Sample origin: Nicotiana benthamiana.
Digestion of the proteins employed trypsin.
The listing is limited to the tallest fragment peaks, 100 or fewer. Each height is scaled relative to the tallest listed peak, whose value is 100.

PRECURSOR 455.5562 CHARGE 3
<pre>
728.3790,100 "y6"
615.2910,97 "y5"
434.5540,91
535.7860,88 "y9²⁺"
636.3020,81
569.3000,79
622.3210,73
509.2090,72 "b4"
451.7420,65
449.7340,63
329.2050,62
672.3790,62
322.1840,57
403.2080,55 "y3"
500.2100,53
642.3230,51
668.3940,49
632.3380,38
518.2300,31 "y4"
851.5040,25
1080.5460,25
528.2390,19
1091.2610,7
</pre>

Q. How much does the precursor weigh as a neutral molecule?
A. It comes to 1363.647 Da, via (m/z − 1.00728) × 3.

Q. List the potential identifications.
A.
1. M[Oxidation]FVDKLPDMPR [0.90]

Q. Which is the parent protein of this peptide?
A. Multicopper oxidase LPR1-like (LOC104243943, A0A1U7YE60, Nicotiana sylvestris), residues 33 to 43; it is shared, with other genes numbering 1.

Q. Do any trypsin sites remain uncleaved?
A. The sequence shows 1: after K5.